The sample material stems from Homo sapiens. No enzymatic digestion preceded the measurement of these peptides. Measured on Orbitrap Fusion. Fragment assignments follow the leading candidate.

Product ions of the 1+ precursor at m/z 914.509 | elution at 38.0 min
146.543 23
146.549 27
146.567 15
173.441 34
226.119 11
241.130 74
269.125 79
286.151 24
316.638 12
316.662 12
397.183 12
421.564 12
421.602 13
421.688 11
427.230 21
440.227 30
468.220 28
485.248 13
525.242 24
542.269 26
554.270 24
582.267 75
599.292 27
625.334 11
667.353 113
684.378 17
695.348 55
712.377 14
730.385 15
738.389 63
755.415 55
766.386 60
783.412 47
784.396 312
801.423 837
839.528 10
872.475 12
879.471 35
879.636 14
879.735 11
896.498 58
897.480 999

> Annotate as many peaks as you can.
mz,ion
286.15,b2
485.25,b5
542.27,b6
599.29,b7
712.38,b8
783.41,b9
468.22,b5-NH3
525.24,b6-NH3
582.27,b7-NH3
695.35,b8-NH3
766.39,b9-NH3
684.38,a8
755.42,a9
896.50,precursor-H2O
897.48,precursor-NH3

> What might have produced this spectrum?
REAGAGGLAI (99%)

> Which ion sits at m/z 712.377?
The peak at m/z 712.377 belongs to b8, i.e. the first 8 residues (REAGAGGL), charge 1+.

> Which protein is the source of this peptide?
Filamin-A (FLNA, P21333), residues 2264 to 2273.

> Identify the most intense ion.
m/z 897.480 is due to precursor-NH3, that is, the whole peptide after loss of ammonia.